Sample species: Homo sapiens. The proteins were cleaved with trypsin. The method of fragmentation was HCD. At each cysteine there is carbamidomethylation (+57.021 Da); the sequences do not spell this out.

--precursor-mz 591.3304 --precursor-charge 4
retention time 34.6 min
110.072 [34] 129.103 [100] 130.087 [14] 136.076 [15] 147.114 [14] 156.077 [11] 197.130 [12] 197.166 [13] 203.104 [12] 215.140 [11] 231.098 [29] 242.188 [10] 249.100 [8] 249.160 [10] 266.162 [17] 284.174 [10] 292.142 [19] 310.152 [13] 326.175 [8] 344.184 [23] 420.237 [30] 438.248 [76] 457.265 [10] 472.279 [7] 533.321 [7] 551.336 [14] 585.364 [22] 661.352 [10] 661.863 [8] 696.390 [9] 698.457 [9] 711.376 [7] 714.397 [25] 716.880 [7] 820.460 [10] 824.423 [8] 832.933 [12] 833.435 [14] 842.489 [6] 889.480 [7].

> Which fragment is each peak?
147.114 -> y1 +K, 284.174 -> y2 +H, 438.248 -> y4 +PG, 551.336 -> y5 +L, 714.397 -> y6 +Y, 842.489 -> y7 +K, 661.352 -> y11 2+, 832.933 -> y14 2+ +NTQ, 889.480 -> y15 2+ +I, 242.188 -> b2 +KL, 472.279 -> b4 +TE, 585.364 -> b5 +I, 711.376 -> b12 2+, 129.103 -> y1-H2O, 130.087 -> y1-NH3, 266.162 -> y2-H2O, 420.237 -> y4-H2O, 716.880 -> y12-NH3 2+, 824.423 -> y14-NH3 2+, 197.130 -> LT-H2O internal, 203.104 -> TE-CO internal, 215.140 -> LT internal, 231.098 -> TE internal, 292.142 -> PGH internal, 326.175 -> LTE-H2O internal, 344.184 -> LTE internal, 457.265 -> LTEI internal, 110.072 -> imm H, 136.076 -> imm Y, 833.435 -> y14 2+ M+1

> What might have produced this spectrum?
KLTEIINTQHENVKYLPGHK - confident, 99%

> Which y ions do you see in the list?
y1, y2, y4, y5, y6, y7, y11, y14 and y15.

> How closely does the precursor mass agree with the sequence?
Compared with the calculated m/z (591.3274), the error amounts to +5.1 ppm.

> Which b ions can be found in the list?
b2, b4, b5 and b12.